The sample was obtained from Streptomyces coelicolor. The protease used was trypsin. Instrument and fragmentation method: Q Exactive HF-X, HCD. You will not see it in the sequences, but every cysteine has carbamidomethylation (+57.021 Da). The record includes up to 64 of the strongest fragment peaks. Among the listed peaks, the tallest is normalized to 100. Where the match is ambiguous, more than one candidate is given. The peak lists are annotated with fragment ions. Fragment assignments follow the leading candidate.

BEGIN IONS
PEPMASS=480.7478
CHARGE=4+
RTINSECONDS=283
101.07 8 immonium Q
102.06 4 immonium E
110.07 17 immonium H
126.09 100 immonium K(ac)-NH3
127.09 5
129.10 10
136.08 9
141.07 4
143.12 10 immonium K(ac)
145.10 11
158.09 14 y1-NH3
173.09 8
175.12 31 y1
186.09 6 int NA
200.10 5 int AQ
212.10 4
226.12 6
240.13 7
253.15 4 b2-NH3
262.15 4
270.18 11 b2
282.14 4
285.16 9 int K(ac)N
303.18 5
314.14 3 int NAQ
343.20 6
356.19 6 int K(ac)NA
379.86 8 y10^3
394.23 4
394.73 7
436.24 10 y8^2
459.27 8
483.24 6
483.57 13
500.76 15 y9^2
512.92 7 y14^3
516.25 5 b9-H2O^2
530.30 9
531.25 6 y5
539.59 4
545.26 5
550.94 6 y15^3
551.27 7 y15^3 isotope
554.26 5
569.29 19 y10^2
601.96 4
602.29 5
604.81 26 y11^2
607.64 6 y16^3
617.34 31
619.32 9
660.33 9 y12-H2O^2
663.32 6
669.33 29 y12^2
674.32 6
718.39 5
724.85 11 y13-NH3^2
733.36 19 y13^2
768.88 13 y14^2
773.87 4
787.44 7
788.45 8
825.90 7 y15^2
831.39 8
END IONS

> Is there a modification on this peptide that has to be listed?
Yes. The peptide carries the following: acetylation on K2.

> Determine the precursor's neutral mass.
The neutral mass is 1918.962 Da, from (m/z − 1.00728) × 4.

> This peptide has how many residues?
Residues: 17.

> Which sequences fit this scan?
VK(ac)NAQEAHEAIRPSGDR
Conf.: 99%

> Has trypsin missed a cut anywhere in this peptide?
Zero.

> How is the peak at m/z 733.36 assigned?
The peak at m/z 733.36 is y13^2: the last 13 residues (QEAHEAIRPSGDR), charge 2+.